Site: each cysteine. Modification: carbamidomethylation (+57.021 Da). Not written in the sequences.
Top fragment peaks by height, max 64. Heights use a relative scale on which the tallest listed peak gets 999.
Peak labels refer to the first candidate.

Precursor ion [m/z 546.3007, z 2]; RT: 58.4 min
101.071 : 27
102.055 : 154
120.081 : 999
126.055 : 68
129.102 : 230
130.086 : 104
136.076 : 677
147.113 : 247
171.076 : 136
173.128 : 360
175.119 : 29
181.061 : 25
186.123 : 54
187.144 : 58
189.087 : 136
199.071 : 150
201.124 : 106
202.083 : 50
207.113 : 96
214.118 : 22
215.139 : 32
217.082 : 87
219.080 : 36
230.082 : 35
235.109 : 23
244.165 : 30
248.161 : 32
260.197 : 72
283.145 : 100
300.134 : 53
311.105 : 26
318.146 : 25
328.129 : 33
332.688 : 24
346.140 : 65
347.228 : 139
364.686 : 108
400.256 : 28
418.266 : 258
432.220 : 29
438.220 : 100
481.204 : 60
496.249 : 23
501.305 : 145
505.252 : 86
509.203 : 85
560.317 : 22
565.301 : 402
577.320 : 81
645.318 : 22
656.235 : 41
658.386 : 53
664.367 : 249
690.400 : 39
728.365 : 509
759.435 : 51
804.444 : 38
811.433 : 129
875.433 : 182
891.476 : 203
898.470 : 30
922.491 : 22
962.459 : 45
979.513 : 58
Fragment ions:
mz,ion
147.11,y(1) +K
248.16,y(2) +T
577.32,y(5) +TDI
690.40,y(6) +I
804.44,y(7) +N
891.48,y(8) +S
201.12,b(2) +SL
129.10,y(1)-H2O
130.09,y(1)-NH3
173.13,a(2)
Best hit: SLSNITDITK
Chance of being right: 99%
PTMs: none
Calculated mass: 1090.5870 Da
Matched intensity: 19%
Bonds covered: 6 of 9
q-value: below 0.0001
Probable second peptide in the scan: ESFYM[Oxidation]ASLK/2 at m/z 546.26, with b(2) 217.08, y(2) 260.20, y(3) 347.23, y(4) 418.27, y(5) 565.30, y(6) 728.37, y(7) 875.43, y(8) 962.46

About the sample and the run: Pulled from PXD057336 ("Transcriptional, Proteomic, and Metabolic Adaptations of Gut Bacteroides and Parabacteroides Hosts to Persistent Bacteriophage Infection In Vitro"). The sample was digested using trypsin. Which instrument and fragmentation? Orbitrap Exploris 480 and HCD.